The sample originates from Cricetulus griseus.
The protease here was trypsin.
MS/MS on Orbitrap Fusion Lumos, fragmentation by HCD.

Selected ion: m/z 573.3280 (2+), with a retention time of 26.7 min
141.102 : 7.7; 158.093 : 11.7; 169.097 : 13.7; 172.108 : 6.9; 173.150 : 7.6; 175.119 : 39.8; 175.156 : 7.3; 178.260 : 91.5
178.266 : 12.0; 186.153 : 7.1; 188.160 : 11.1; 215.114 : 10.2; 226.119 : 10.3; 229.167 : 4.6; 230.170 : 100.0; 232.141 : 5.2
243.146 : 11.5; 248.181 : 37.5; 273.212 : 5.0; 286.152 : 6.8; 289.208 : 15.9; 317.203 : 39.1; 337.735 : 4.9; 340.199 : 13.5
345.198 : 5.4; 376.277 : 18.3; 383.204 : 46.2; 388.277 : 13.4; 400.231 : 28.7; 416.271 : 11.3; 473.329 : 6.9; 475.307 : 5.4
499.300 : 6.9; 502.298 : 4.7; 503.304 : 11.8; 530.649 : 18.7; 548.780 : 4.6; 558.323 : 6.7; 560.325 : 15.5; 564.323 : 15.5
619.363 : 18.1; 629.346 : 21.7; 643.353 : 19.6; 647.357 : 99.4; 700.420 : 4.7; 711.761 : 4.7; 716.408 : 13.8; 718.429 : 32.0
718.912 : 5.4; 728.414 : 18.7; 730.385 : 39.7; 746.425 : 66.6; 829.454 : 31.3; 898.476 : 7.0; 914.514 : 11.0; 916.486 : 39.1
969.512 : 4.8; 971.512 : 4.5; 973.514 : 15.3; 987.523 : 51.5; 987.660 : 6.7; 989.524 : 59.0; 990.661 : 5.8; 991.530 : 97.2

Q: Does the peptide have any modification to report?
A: Yes, the peptide is modified: a TMT 6/10/11-plex tag on the N-terminus.

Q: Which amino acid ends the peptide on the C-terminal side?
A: The residue is arginine (R).

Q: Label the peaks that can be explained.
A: 175.119 is y1 +R, 232.141 is y2 +G, 400.231 is y4 +PA, 499.300 is y5 +V, 643.353 is y7 +GS, 730.385 is y8 +S, 829.454 is y9 +V, 317.203 is b1 +[+229.1629]-S, 416.271 is b2 +V, 503.304 is b3 +S, 560.325 is b4 +G, 647.357 is b5 +S, 746.425 is b6 +V, 914.514 is b8 +PA, 158.093 is y1-NH3, 215.114 is y2-NH3, 286.152 is y3-NH3, 383.204 is y4-NH3, 629.346 is b5-H2O, 728.414 is b6-H2O, 289.208 is a1, 388.277 is a2, 475.307 is a3, 619.363 is a5, 718.429 is a6, 564.323 is prec-H2O^2, 141.102 is int(PA-CO), 169.097 is int(PA), 226.119 is int(PAG), 230.170 is whole tag

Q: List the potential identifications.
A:
1) [+229.1629]-SVSGSVPAGR (prob. 0.99)

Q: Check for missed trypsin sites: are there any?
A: There are none.

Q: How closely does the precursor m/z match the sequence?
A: Calculated m/z 573.3274 implies an error of +1.0 ppm.

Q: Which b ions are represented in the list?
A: b1, b2, b3, b4, b5, b6 and b8.

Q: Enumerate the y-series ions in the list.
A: y1, y2, y4, y5, y7, y8 and y9.